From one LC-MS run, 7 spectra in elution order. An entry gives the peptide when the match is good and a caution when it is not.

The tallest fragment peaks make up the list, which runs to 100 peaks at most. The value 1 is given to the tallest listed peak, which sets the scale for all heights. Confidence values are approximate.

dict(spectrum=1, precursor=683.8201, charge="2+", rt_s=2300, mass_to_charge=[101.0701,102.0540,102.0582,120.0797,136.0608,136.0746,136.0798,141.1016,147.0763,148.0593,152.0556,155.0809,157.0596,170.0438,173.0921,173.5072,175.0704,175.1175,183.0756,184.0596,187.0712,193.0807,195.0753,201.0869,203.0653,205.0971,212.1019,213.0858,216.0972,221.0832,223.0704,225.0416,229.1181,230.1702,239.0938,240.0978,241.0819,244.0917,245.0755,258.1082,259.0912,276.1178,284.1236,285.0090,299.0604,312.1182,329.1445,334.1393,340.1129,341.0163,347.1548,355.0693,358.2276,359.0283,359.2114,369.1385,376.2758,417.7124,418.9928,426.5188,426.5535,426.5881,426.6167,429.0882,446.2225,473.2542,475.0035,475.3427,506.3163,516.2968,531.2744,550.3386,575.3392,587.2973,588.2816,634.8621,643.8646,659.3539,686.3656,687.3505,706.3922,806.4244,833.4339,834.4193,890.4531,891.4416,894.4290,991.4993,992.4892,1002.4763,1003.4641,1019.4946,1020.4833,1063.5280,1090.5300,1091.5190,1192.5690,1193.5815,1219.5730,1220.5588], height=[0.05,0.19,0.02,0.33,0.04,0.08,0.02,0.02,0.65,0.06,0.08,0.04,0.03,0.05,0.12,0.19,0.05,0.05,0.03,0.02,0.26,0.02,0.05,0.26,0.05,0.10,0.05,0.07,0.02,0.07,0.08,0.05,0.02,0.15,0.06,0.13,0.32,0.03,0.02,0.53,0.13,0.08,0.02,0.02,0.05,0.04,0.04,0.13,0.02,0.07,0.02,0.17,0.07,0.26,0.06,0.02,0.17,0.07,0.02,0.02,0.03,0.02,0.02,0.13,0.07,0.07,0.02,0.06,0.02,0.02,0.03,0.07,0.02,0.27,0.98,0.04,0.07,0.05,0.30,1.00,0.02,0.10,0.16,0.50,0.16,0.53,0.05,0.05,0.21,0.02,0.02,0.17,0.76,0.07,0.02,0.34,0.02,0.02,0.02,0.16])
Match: (+229.16)-QN(+0.98)DVFGEAEQ
Match confidence: 70%
Other possibilities: (+229.16)-Q(+0.98)NDVFGEAEQ - 25%
Neutral mass: 1365.626 Da
Assigned peaks for the leading candidate: immonium Q = 101.0701, immonium E = 102.0540, immonium F = 120.0797, y1 = 147.0763, internal EA-CO = 173.0921, internal EA-H2O = 183.0756, internal GE = 187.0712, internal EA = 201.0869, internal FG = 205.0971, cleaved tag = 230.1702, y2-H2O = 258.1082, y2-NH3 = 259.0912, y2 = 276.1178, y3-H2O = 329.1445, internal FGE = 334.1393, y3 = 347.1548, b1 = 358.2276, b2 = 473.2542, b3 = 588.2816, a4 = 659.3539, b4 = 687.3505, a5 = 806.4244, b5 = 834.4193, b6 = 891.4416, a7 = 992.4892, b7-H2O = 1002.4763, b7-NH3 = 1003.4641, b7 = 1020.4833, a8 = 1063.5280, b8 = 1091.5190, a9 = 1192.5690, a9 13C = 1193.5815, b9 = 1220.5588

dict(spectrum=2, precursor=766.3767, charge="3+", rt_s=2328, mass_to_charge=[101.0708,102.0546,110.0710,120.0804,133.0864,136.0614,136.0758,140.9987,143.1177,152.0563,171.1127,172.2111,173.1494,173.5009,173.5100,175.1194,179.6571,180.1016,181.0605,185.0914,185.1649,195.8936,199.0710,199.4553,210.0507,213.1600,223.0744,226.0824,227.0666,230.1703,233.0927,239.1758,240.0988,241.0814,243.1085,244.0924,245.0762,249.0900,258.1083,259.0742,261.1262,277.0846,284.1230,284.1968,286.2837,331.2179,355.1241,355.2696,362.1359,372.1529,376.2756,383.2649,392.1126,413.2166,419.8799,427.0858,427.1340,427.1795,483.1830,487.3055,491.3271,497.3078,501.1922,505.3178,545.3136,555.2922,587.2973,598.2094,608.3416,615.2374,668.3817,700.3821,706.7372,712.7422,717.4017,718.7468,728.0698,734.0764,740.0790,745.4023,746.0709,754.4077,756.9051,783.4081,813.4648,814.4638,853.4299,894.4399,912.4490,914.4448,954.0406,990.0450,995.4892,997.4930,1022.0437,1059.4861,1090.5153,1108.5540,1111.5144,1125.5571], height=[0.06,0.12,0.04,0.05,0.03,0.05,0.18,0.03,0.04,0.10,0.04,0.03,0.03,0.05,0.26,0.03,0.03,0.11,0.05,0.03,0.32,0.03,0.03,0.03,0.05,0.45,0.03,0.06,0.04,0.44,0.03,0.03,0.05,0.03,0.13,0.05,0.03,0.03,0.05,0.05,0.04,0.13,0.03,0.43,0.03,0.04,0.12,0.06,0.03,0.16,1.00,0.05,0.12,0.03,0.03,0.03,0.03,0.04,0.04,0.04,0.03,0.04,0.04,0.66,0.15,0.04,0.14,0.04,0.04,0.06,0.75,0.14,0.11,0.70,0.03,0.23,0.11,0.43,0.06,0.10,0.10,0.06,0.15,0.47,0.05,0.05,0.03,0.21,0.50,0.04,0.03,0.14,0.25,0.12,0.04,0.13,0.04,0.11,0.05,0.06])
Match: VLAVNQENEQLM(+15.99)EDYEK(+229.16)
Match confidence: 99%
Other possibilities: n/a
Modified residues: oxidation on M12 and a TMT 6/10/11-plex tag on K17 | Precursor error: -0.6 ppm | Neutral mass: 2296.108 Da | Order not shown by the fragments: V1-L2, Q6-E7, N8-E9
Assigned peaks: immonium Q = 101.0708, immonium E = 102.0546, immonium Y = 136.0758, internal AV-CO = 143.1177, internal AV = 171.1127, a2 = 185.1649, b2 = 213.1600, internal EN-H2O = 226.0824, internal ED-H2O = 227.0666, cleaved tag = 230.1703, internal QE-H2O = 240.0988, internal NQ = 243.1085, internal EN = 244.0924, internal ED = 245.0762, internal M(+15.99)E-CO = 249.0900, internal QE = 258.1083, internal M(+15.99)E-H2O = 259.0742, internal LM(+15.99) = 261.1262, internal M(+15.99)E = 277.0846, b3 = 284.1968, a4 = 355.2696, internal NQE = 372.1529, y1 = 376.2756, b4 = 383.2649, internal M(+15.99)ED = 392.1126, internal AVNQ = 413.2166, y2-H2O = 487.3055, b5 = 497.3078, internal QENE = 501.1922, y2 = 505.3178, b6-NH3 = 608.3416, y3 = 668.3817, b7 = 754.4077, y4 = 783.4081, y5-H2O = 894.4399, y5 = 912.4490, y6-CH4SO = 995.4892, b9 = 997.4930, y6 = 1059.4861, y16-H2O++ = 1090.5153, b10 = 1125.5571

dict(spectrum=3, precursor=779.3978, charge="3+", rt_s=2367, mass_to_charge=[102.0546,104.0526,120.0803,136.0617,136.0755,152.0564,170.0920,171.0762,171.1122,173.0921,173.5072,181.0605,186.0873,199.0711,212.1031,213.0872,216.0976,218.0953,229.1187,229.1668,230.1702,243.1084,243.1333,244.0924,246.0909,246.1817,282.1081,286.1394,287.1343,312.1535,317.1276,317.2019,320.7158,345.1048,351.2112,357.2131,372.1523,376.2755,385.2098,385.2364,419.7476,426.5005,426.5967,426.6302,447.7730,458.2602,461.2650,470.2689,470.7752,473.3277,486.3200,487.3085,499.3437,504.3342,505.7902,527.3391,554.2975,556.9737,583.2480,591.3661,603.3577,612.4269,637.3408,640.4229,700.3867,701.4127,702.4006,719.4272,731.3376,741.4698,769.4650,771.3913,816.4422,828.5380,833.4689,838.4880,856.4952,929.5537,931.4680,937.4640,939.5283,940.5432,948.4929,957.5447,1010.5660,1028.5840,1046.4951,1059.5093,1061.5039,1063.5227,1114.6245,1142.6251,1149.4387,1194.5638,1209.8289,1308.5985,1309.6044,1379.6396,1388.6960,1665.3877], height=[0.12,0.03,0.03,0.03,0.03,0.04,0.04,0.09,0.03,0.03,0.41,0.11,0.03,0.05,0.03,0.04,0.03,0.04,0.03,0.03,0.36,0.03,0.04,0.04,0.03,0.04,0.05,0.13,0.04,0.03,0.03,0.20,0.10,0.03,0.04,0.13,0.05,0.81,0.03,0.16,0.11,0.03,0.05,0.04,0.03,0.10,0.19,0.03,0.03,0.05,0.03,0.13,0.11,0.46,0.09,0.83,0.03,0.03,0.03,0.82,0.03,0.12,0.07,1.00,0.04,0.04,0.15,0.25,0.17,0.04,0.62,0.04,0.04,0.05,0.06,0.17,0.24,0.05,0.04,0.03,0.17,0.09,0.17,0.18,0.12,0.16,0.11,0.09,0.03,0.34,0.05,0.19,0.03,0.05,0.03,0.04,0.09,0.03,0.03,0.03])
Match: (+229.16)-SPLIESTANMDN(+0.98)NQSQK(+229.16)
Match confidence: 95%
Other possibilities: n/a
Modified residues: a TMT 6/10/11-plex tag on the N-terminus, deamidation on N12 and a TMT 6/10/11-plex tag on K17 | Precursor error: -0.7 ppm | Neutral mass: 2335.172 Da | Order not shown by the fragments: P2-L3
Assigned peaks: immonium E = 102.0546, immonium M = 104.0526, internal TA = 173.0921, internal AN = 186.0873, internal QS = 216.0976, internal NM-CO = 218.0953, cleaved tag = 230.1702, internal NQ = 243.1084, internal IE = 243.1333, internal NM = 246.0909, internal TAN = 287.1343, internal ANM = 317.1276, b1 = 317.2019, internal DN(+0.98)N = 345.1048, y4-H2O++ = 351.2112, y1 = 376.2755, y2-H2O = 486.3200, y2-NH3 = 487.3085, a3 = 499.3437, y2 = 504.3342, b3 = 527.3391, y3 = 591.3661, a4 = 612.4269, b4 = 640.4229, y4-H2O = 701.4127, y4-NH3 = 702.4006, y4 = 719.4272, a5 = 741.4698, b5 = 769.4650, y5-NH3 = 816.4422, y5 = 833.4689, b6-H2O = 838.4880, b6 = 856.4952, a7 = 929.5537, y6-NH3 = 931.4680, b7-H2O = 939.5283, y6 = 948.4929, b7 = 957.5447, b8-H2O = 1010.5660, b8 = 1028.5840, y7-NH3 = 1046.4951, y7 = 1063.5227, a9 = 1114.6245, b9 = 1142.6251, y8 = 1194.5638, y9 = 1308.5985, y10 = 1379.6396, b11 = 1388.6960

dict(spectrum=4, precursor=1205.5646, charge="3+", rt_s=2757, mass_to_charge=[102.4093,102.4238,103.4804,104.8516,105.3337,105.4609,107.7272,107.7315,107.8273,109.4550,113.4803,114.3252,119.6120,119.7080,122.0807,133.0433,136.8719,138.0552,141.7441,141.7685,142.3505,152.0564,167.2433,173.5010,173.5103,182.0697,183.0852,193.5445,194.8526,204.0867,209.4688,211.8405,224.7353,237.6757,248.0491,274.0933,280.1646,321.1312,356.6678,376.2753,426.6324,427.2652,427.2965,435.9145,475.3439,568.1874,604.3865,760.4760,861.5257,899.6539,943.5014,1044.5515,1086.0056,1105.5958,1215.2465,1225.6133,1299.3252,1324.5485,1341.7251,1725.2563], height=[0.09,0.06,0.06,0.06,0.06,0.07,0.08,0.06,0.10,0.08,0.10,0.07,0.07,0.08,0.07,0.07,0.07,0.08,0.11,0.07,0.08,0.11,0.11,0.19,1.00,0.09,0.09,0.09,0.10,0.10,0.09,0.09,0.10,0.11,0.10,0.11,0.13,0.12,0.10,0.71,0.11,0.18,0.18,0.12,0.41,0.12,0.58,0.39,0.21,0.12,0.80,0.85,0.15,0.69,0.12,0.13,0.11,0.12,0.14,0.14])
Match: (+229.16)-IQENTQTPTVQEES(+79.97)EEEEVDETGVEVK(+229.16)
Match confidence: 85%
Other possibilities: n/a
Modified residues: a TMT 6/10/11-plex tag on the N-terminus, phosphorylation on S14 and a TMT 6/10/11-plex tag on K27 | Precursor error: -2.6 ppm | Neutral mass: 3613.672 Da | Cleavage: one end was not made by the enzyme | Order not shown by the fragments: I1-Q6, P8-V10, Q11-V19, D20-E21, G23-V24
Assigned peaks: y1 = 376.2753, y2 = 475.3439, y3 = 604.3865, y5 = 760.4760, y6 = 861.5257, b6 = 943.5014, b7 = 1044.5515, y8 = 1105.5958, b10 = 1341.7251

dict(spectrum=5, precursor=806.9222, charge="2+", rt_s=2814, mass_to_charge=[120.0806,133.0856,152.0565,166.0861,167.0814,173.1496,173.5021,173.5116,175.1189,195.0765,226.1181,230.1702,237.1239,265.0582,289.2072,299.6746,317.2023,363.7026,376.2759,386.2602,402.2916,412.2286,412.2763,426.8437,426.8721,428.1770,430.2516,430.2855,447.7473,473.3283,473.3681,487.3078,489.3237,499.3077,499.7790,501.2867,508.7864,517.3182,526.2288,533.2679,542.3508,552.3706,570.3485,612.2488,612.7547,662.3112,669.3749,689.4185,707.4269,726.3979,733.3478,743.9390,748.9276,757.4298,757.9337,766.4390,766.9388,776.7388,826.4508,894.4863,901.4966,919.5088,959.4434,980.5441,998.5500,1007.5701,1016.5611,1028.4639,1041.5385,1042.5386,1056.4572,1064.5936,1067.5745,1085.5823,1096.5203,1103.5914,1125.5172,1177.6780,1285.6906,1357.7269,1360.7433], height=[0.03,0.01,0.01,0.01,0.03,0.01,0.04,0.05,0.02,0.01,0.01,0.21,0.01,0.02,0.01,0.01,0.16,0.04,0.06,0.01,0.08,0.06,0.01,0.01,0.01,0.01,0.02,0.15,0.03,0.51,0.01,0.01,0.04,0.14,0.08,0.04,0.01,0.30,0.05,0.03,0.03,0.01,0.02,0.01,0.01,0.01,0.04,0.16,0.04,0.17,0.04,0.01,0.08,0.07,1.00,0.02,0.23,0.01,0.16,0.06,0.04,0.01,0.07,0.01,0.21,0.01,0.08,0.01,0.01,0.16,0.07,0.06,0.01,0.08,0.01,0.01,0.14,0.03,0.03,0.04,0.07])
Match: (+229.16)-SISPPDFS(+79.97)PK(+229.16)
Match confidence: 99%
Other possibilities: n/a
Modified residues: a TMT 6/10/11-plex tag on the N-terminus, phosphorylation on S8 and a TMT 6/10/11-plex tag on K10 | Precursor error: -1.0 ppm | Neutral mass: 1611.830 Da | Cleavage: one end was not made by the enzyme | Order not shown by the fragments: P4-D6, F7-S8
Assigned peaks: immonium F = 120.0806, cleaved tag = 230.1702, internal S(+79.97)P = 265.0582, a1 = 289.2072, b1 = 317.2023, y1 = 376.2759, a2 = 402.2916, b2-H2O = 412.2763, b2 = 430.2855, y2 = 473.3283, a3 = 489.3237, b3-H2O = 499.3077, y7-H3PO4++ = 499.7790, b3 = 517.3182, y3-H3PO4 = 542.3508, y4-H3PO4 = 689.4185, precursor-H3PO4++ = 757.9337, b6 = 826.4508, y6-H3PO4 = 901.4966, y7-H3PO4 = 998.5500, b8-H3PO4 = 1042.5386, y8-H3PO4 = 1085.5823, y7 = 1096.5203

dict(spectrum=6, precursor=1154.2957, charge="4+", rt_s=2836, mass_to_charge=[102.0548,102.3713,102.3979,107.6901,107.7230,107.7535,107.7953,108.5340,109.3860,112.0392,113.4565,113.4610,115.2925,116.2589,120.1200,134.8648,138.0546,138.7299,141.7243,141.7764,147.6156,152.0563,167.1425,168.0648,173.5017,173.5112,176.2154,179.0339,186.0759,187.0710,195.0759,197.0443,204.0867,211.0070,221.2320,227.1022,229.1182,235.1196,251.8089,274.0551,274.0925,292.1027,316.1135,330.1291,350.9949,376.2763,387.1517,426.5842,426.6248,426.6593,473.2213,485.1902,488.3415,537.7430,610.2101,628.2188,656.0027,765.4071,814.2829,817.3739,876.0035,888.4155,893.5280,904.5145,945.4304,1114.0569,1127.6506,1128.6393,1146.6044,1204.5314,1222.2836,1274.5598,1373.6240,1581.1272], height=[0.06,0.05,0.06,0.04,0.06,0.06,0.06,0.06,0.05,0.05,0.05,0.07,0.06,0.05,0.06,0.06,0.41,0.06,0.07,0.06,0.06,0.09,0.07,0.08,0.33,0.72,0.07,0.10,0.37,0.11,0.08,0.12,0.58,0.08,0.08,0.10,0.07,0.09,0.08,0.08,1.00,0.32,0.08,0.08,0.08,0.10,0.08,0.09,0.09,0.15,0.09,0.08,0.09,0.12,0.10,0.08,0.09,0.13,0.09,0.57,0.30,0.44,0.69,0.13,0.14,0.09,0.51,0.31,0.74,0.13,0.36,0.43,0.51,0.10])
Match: (+229.16)-ILGDC(+57.02)YYC(+57.02)VSGLPEARADHAHC(+57.02)C(+57.02)VEM(+15.99)GVDMIEAISLVR selected as M+2
Match confidence: 30%
Other possibilities: (+229.16)-ILGDC(+57.02)YYC(+57.02)VSGLPEARADHAHC(+57.02)C(+57.02)VEMGVDM(+15.99)IEAISLVR selected as M+2 - 10%
Neutral mass: 4613.154 Da (M+2 peak)
Assigned peaks for the leading candidate: immonium E = 102.0548, y10 = 1146.6044, b8 = 1274.5598, b9 = 1373.6240

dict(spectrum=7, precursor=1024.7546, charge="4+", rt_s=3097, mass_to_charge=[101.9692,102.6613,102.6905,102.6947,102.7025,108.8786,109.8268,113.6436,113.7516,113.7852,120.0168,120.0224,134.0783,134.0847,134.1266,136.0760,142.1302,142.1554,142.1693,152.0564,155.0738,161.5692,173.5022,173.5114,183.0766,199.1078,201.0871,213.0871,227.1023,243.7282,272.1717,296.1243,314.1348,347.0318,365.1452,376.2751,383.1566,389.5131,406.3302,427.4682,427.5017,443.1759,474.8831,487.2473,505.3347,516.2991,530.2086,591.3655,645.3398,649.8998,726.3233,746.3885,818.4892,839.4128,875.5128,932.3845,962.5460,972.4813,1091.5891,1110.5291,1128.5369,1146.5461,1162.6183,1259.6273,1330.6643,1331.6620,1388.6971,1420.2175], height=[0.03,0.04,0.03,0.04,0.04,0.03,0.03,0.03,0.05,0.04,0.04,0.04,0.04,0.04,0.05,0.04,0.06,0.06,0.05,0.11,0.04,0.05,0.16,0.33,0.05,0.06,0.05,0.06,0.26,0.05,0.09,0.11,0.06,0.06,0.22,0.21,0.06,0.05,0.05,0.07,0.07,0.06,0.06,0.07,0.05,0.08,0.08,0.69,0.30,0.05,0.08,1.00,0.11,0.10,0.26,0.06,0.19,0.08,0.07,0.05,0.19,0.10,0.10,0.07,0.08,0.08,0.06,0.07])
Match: (+229.16)-SAQETPESSLAGSPDTESPVLVNDYEAESGNISQK(+229.16) selected as M+1
Match confidence: 90%
Other possibilities: n/a
Modified residues: a TMT 6/10/11-plex tag on the N-terminus and a TMT 6/10/11-plex tag on K35 | Neutral mass: 4094.989 Da (M+1 peak) | Order not shown by the fragments: S1-Q3, P6-E7, G12-E26, N31-I32, S33-Q34
Assigned peaks: immonium Y = 136.0760, internal EA-H2O = 183.0766, internal TP = 199.1078, internal EA = 201.0871, internal PD = 213.0871, internal PE = 227.1023, internal PES-H2O = 296.1243, internal PES = 314.1348, y1 = 376.2751, internal PDTE = 443.1759, b3 = 516.2991, internal PDTES = 530.2086, y3 = 591.3655, b4 = 645.3398, b5 = 746.3885, y5 = 818.4892, y6 = 875.5128, y7 = 962.5460, b7 = 972.4813, y8 = 1091.5891, b9-H2O = 1128.5369, b9 = 1146.5461, y9 = 1162.6183, b10 = 1259.6273, b11 = 1330.6643, b11 13C = 1331.6620

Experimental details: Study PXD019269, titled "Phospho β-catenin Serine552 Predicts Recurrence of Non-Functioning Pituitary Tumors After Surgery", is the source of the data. Organism(s): Homo sapiens. Experimental condition: material: pituitary tumour tissue; clinical group: non-functioning pituitary tumour; extract: TiO2 phosphopeptide enrichment; tmt channels: non-invasive/non-recurrent (126), invasive (127, 129), recurrent (130); fraction: bRPLC fraction 6. Digestion was done with trypsin. Instrument: LTQ Orbitrap (fragmentation by HCD).